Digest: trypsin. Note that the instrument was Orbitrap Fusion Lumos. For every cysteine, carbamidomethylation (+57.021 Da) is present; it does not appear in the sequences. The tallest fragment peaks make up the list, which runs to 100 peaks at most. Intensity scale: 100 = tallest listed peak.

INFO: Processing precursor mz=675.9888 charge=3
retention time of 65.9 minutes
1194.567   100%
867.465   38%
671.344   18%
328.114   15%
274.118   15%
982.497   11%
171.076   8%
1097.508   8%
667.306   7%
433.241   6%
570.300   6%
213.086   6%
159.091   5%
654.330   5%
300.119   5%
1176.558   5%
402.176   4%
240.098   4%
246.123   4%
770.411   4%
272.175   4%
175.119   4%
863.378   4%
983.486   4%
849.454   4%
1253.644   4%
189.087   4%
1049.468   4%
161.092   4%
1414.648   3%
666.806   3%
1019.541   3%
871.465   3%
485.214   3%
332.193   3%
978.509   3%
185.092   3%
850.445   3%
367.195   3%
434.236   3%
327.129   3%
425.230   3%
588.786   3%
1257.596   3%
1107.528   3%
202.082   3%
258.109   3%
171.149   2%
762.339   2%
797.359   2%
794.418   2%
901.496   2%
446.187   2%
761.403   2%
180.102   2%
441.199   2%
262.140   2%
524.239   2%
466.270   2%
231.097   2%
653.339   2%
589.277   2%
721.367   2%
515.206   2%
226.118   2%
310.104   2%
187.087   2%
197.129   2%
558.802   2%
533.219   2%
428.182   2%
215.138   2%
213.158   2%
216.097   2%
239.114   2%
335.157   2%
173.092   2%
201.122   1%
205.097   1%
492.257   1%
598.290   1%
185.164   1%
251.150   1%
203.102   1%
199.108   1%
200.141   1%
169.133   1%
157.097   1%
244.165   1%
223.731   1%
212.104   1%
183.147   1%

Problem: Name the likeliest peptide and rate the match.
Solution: STEQSWIPDDPVTHTGQK [very strong]

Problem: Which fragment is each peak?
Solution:
332.193: y3
433.241: y4
570.300: y5
671.344: y6
770.411: y7
867.465: y8
434.236: y8 2+
982.497: y9
1097.508: y10
1194.567: y11
654.330: y12 2+
189.087: b2
446.187: b4
533.219: b5
797.359: b14 2+
653.339: y6-H2O
849.454: y8-H2O
850.445: y8-NH3
425.230: y8-H2O 2+
1176.558: y11-H2O
588.786: y11-H2O 2+
589.277: y11-NH3 2+
171.076: b2-H2O
300.119: b3-H2O
428.182: b4-H2O
515.206: b5-H2O
161.092: a2
169.133: internal PV-CO
185.092: internal PD-CO
197.129: internal PV
201.122: internal VT
203.102: internal TE-CO
213.086: internal PD
216.097: internal QS
231.097: internal TE
239.114: internal TH
240.098: internal EQ-H2O
246.123: internal SW-CO
258.109: internal EQ
274.118: internal SW
328.114: internal PDD
402.176: internal QSW
441.199: internal IPDD
159.091: immonium W

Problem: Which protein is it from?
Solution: Zinc finger CHCC-type domain-containing protein (g.21009, A0A1B6FII1, Cuerna arida), residues 27 to 44; it is shared, with other genes numbering 1.

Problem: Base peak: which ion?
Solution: You are looking at y11 at m/z 1194.567, which corresponds to the last 11 residues (PDDPVTHTGQK), charge 1+.

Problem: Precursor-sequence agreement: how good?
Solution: By calculation the m/z is 675.9886, which means an error of +0.3 ppm.

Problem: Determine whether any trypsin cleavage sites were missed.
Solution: The peptide contains none.